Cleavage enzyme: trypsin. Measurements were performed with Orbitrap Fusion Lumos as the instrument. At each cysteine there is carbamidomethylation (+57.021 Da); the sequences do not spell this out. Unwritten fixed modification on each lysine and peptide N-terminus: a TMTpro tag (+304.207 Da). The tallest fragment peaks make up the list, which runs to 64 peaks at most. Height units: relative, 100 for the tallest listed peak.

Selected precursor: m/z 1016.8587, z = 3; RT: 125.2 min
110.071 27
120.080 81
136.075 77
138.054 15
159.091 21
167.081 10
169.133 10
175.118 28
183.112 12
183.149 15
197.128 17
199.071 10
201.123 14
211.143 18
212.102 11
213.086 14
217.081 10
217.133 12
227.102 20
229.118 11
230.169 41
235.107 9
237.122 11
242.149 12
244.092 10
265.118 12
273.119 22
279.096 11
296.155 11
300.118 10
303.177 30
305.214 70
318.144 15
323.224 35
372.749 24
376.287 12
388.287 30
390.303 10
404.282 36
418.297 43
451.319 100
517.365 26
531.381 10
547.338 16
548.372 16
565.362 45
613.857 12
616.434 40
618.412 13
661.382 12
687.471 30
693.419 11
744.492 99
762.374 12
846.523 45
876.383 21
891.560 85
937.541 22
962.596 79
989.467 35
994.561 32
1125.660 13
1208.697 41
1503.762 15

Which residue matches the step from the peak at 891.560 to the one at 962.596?
The observed gap, 71.036, agrees with the residue mass of alanine (A), 71.037.

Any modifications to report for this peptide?
Negative.

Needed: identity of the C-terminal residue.
Lysine, i.e. K.

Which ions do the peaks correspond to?
y1 = 451.319 | y2 = 565.362 | y3 = 693.419 | y5 = 937.541 | y6 = 994.561 | b1 = 404.282 | b2 = 517.365 | b3 = 616.434 | b4 = 687.471 | b5 = 744.492 | b6 = 891.560 | b7 = 962.596 | b8 = 1125.660 | b9-H2O = 1208.697 | a1 = 376.287 | AY internal = 235.107 | YT-CO internal = 237.122 | YT internal = 265.118 | YD internal = 279.096 | F immonium = 120.080 | Y immonium = 136.075 | intact tag = 305.214

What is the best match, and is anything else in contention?
1. VLVAGFAYTYAAMYDNGPFQNK, 90%

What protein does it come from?
NAD(P)H dehydrogenase [quinone] 1 (Nqo1, Q64669), residues 120 to 141.